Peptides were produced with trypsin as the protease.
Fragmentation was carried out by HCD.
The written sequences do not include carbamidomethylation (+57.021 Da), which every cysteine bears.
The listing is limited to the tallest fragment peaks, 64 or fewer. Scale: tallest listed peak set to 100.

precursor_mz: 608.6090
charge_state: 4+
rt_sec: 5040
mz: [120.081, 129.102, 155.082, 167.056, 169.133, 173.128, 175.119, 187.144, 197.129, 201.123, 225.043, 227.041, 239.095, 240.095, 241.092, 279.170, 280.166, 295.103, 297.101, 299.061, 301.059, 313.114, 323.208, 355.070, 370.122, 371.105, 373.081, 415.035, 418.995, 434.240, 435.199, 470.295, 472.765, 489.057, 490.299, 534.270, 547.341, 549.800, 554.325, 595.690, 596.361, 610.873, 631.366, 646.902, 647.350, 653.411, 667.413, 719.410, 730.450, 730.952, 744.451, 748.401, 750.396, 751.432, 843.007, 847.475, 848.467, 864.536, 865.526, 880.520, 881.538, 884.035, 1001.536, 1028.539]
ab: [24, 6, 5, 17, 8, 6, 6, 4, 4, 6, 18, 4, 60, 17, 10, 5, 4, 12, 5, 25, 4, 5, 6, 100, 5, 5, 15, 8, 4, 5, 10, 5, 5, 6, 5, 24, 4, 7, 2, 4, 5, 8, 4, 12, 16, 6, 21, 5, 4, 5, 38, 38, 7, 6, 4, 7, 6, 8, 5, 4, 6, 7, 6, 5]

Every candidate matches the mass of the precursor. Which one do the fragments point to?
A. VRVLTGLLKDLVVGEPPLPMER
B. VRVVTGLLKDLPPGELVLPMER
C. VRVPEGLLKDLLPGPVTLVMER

C, sequence VRVPEGLLKDLLPGPVTLVMER. Counting the matched b and y ions gives 3 for A, 3 for B and 16 for C.

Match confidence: 0.99
Peak labels:
b2-NH3(2+): 120.081
y1: 175.119
y3: 435.199
int. LLKD: 470.295
y8(2+): 472.765
y4: 534.270
y10(2+): 549.800
b10(2+): 554.325
b17(3+): 595.690
b11(2+): 610.873
y5: 647.350
b12(2+): 667.413
b14(2+): 744.451
y6: 748.401
b7: 751.432
y7: 847.475
b8: 864.536
b17-H2O(2+): 884.035
y9: 1001.536